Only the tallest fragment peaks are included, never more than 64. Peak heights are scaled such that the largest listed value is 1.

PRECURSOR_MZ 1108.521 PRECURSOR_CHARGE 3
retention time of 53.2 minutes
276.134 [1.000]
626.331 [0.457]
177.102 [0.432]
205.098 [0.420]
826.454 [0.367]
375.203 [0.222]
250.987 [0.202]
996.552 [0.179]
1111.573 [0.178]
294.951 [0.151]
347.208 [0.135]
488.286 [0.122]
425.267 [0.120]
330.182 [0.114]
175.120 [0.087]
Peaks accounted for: y1 = 175.120, y3 = 425.267, y6 = 626.331, y8 = 826.454, y10 = 996.552, y11 = 1111.573, b2 = 205.098, b3 = 276.134, b4 = 375.203, b5 = 488.286, a2 = 177.102, a4 = 347.208
Proposed peptides: {"GFAVLEYETAEM[+15.9949]AEEAQQQADGLSLGGSHLR": "90%"}
Molecular formula: C141H219N39O52S | Monoisotopic mass: 3322.5412 Da | Intensity explained: 89% | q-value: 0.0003 | Neutral mass: 3322.541 Da

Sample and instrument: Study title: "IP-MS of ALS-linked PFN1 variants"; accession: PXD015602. The sample was obtained from Homo sapiens. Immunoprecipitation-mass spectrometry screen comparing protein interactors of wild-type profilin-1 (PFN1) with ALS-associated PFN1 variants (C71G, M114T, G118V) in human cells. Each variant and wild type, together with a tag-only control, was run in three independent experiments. Sample conditions: extract: immunoprecipitation of PFN1. Protease for the digest: trypsin. How were the spectra acquired? On Q Exactive, using HCD.